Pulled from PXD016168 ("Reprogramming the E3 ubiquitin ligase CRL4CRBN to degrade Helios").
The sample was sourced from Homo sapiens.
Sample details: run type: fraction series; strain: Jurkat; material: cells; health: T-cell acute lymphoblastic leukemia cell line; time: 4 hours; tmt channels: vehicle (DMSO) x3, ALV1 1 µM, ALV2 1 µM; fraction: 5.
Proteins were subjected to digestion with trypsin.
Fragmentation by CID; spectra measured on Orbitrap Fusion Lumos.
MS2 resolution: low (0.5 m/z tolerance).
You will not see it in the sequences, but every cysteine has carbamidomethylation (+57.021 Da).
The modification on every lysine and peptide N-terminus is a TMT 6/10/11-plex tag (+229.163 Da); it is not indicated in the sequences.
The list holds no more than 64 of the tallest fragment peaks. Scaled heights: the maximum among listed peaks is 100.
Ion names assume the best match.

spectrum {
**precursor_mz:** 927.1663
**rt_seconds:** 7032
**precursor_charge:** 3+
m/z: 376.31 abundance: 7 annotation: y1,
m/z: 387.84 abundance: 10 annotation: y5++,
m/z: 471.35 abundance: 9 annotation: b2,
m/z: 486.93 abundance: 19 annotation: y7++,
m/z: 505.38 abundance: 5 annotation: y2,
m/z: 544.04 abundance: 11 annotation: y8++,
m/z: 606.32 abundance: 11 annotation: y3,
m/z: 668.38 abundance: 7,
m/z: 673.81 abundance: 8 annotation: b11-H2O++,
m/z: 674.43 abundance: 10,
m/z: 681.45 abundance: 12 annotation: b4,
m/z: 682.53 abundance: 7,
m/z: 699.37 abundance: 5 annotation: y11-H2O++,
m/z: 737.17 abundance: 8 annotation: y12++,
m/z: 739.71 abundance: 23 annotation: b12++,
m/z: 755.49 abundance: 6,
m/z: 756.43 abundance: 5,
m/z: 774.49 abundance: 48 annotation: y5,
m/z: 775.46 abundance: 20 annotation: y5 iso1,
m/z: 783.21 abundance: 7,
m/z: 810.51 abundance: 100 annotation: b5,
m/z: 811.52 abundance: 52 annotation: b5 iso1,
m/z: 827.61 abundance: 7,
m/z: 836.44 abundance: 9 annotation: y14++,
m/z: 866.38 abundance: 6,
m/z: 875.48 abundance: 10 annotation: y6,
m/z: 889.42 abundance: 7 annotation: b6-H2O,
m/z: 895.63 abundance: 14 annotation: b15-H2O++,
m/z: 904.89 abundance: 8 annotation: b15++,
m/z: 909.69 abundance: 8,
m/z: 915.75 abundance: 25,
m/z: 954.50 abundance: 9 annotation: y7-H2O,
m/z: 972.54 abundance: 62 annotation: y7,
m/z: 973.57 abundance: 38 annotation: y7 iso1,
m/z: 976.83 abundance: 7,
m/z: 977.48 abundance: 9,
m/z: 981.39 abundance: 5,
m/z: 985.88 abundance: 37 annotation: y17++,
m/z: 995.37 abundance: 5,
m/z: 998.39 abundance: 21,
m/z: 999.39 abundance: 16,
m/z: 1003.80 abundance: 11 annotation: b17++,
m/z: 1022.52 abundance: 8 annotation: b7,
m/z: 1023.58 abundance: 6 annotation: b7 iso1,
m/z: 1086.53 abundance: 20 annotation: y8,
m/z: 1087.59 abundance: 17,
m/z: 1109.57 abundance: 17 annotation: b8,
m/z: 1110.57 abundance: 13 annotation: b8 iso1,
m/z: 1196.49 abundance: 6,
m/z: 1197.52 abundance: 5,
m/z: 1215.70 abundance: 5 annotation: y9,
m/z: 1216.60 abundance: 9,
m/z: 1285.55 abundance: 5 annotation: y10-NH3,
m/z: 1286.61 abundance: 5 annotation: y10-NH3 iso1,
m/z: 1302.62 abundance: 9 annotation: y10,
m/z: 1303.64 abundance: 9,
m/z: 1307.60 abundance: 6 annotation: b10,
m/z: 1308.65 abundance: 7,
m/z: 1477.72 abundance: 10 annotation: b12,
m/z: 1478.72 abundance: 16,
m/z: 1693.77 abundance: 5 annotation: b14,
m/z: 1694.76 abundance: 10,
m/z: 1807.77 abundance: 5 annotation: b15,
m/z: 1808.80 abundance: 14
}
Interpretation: IQPLEPDSPTGLSENPTPATEK
Estimated confidence: 99%
Chemical formula: C116[13C]8H201N27[15N]2O42
Calculated monoisotopic mass: 2778.4693 Da
Matched intensity: 73%
Bond coverage: 15 of 21
From protein: Zinc finger and BTB domain-containing protein 21 (ZBTB21, Q9ULJ3)
Taxon: Homo sapiens
Precursor neutral mass: 2778.477 Da
Residues the ladder does not order: I1-Q2, P3-L4, P6-D7, P9-T10, G11-L12, P18-A19